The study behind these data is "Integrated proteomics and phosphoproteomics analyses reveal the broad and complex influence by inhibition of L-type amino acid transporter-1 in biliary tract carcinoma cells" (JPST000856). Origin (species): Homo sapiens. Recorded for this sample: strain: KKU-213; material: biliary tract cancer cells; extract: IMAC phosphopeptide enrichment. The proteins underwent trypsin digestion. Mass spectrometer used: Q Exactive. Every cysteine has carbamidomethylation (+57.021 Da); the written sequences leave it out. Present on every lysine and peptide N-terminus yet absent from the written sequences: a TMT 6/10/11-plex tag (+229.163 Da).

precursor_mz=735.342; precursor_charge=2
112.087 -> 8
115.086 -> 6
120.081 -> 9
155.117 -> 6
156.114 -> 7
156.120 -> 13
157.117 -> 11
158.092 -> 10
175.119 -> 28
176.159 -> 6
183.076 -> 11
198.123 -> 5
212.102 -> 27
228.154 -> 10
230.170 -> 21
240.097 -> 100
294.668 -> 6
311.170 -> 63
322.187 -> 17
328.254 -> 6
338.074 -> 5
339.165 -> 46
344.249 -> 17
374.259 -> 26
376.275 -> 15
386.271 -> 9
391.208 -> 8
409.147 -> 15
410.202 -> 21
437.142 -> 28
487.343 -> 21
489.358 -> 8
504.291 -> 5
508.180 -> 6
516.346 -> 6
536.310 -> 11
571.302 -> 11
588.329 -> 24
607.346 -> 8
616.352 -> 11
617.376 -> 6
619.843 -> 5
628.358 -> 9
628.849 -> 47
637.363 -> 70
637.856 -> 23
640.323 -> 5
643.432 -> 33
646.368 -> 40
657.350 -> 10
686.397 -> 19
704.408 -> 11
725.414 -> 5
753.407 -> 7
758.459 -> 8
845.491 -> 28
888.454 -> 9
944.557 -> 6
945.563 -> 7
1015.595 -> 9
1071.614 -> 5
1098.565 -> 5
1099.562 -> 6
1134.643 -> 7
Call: RSDS(ph)LLS(ph)FR
Confidence: probable, 90%
Mods: phosphorylation on S4 and phosphorylation on S7
Formula: C54[13C]4H99N16[15N]O23P2
Calculated monoisotopic mass: 1468.6680 Da
Explained intensity: 16%
Bonds covered: 4 of 8
Species: Homo sapiens
Measured neutral mass: 1468.669 Da
Residues the ladder does not order: S2-D3, S4-S7
Peak assignments: 112.087 (imm. R-NH3) | 120.081 (imm. F) | 158.092 (y1-NH3) | 175.119 (y1) | 230.170 (whole tag) | 322.187 (y2) | 386.271 (b1) | 391.208 (y3-H3PO4) | 504.291 (y4-H3PO4) | 571.302 (b3-NH3) | 588.329 (b3) | 617.376 (y5-H3PO4) | 657.350 (b4-H3PO4)